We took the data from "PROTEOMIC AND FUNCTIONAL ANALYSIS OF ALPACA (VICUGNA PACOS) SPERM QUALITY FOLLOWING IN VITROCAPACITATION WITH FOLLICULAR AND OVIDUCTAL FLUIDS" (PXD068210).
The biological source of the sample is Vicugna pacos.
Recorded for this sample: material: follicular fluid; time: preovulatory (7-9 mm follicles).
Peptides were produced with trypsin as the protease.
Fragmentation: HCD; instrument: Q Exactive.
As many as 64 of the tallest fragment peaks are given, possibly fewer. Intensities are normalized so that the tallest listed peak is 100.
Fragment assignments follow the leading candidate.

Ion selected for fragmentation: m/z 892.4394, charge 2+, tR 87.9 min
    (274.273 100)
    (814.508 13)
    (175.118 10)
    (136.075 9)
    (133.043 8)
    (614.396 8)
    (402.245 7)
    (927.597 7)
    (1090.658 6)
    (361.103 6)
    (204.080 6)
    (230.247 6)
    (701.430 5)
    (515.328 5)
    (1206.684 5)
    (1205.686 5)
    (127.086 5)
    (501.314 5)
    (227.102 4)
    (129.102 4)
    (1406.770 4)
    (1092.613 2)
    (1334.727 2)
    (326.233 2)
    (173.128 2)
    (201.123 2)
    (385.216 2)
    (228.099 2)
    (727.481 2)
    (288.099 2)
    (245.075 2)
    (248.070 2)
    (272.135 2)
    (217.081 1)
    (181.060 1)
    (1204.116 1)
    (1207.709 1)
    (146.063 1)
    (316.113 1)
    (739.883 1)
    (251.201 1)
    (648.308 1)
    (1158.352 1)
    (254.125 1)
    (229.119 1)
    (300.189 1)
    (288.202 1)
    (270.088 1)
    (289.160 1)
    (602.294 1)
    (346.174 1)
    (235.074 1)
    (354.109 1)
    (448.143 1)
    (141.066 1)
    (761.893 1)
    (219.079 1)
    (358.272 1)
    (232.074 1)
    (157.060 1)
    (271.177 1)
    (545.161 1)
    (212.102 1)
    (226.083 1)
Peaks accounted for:
y7 814.51
immonium Y 136.08
immonium C(cam) 133.04
y5 614.40
y3 402.25
y8 927.60
y9 1090.66
y4 515.33
y10 isotope 1206.68
y10 1205.69
y11 1334.73
y3-NH3 385.22
y6 727.48
internal-AED 316.11
internal-SLV 300.19
y2 288.20
b2 219.08
y2-NH3 271.18
Proposed sequence: MSC(cam)AEDYLSLVLNRL
How sure: very strong, 99%
Mods: carbamidomethylation on C3; Precursor mass error: -0.1 ppm; Source protein: Albumin (ALB, A0A6I9IHM8); Protein positions: 469-483